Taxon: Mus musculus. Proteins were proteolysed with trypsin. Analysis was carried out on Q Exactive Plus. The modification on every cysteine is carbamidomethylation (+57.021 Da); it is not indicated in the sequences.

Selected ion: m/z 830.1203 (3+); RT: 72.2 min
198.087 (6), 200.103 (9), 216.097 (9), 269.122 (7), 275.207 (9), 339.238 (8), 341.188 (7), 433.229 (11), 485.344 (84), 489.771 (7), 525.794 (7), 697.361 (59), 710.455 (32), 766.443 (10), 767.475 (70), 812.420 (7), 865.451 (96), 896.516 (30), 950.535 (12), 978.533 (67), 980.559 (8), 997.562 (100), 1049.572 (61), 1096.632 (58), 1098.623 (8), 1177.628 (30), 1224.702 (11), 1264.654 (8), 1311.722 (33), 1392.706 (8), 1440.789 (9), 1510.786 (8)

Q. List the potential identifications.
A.
  SPRPTSAPAIAQSQVTEGPGAPIKK (0.99)

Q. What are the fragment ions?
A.
| m/z | ion |
|---|---|
| 198.09 | int. QS-H2O |
| 200.10 | int. AQ |
| 216.10 | int. QS |
| 275.21 | y2 |
| 339.24 | int. PIK |
| 433.23 | b9^2+ |
| 485.34 | y4 |
| 489.77 | b10^2+ |
| 697.36 | b7 |
| 710.46 | y7 |
| 767.48 | y8 |
| 865.45 | b9 |
| 896.52 | y9 |
| 950.54 | a10 |
| 978.53 | b10 |
| 997.56 | y10 |
| 1049.57 | b11 |
| 1096.63 | y11 |
| 1177.63 | b12 |
| 1224.70 | y12 |
| 1264.65 | b13 |
| 1311.72 | y13 |
| 1392.71 | b14 |

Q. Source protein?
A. Protein 4.1 (Epb41, P48193), residues 556 to 580.

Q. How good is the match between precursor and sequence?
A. Expected m/z 830.1221; deviation -2.2 ppm.

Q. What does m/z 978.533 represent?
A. The ion at m/z 978.533 is b10, corresponding to the first 10 residues (SPRPTSAPAI), charge 1+.

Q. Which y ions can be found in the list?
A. y2, y4, y7, y8, y9, y10, y11, y12 and y13.